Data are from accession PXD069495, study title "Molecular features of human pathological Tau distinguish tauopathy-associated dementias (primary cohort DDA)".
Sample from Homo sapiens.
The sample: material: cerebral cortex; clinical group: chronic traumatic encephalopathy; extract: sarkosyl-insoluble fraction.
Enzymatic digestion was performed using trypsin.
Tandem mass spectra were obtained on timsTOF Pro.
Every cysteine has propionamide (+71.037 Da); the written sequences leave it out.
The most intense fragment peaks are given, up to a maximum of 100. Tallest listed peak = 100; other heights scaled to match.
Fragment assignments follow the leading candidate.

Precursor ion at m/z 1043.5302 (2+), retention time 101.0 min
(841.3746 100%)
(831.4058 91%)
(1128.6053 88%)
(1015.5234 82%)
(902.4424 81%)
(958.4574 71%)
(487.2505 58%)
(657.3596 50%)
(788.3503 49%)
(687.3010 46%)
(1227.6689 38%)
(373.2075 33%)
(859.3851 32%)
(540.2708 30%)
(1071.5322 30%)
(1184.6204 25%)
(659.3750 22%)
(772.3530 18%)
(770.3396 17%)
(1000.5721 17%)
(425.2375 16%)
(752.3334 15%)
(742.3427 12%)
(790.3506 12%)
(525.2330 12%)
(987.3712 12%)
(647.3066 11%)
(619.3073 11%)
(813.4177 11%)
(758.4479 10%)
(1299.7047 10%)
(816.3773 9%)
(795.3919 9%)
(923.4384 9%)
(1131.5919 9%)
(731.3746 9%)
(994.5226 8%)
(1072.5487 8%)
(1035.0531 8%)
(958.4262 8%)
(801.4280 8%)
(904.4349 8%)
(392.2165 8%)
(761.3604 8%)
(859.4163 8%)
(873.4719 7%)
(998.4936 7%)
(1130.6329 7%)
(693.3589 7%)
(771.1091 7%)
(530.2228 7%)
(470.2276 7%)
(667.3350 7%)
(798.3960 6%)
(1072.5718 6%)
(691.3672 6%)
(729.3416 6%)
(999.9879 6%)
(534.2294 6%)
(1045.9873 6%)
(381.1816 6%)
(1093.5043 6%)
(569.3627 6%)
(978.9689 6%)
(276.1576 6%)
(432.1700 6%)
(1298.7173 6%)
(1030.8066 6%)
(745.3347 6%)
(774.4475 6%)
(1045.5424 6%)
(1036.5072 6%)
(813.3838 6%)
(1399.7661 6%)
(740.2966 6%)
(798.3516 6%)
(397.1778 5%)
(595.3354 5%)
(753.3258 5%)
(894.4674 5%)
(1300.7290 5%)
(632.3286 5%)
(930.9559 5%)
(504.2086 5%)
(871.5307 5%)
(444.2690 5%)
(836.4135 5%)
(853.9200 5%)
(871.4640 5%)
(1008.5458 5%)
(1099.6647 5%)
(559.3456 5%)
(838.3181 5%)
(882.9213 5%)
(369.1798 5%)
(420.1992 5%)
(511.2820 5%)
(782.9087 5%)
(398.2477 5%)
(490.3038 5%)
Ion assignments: 276.16 [y2 +EK] | 373.21 [y3 +P] | 487.25 [y4 +N] | 657.36 [y6 +GI] | 831.41 [y7 +C] | 902.44 [y8 +A] | 1015.52 [y9 +L] | 1128.61 [y10 +L] | 1227.67 [y11 +V] | 1298.72 [y12 +A] | 1399.77 [y13 +T] | 425.24 [b4] | 540.27 [b5 +D] | 687.30 [b6 +M(ox)] | 788.35 [b7 +T] | 859.39 [b8 +A] | 958.46 [b9 +V] | 1071.53 [b10 +L] | 1184.62 [b11 +L] | 470.23 [y4-NH3] | 813.38 [y7-H2O] | 998.49 [y9-NH3] | 691.37 [y13-H2O(2+)] | 770.34 [b7-H2O] | 795.39 [b8-CH4SO] | 841.37 [b8-H2O]
Suggested sequence: (pyro)-QSILDM(ox)TAVLLACGINPEK (very high)
Error: -1.3 ppm | Explained intensity: 64% | Bond coverage: 13 of 18 | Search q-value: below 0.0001 | Protein's organism: Homo sapiens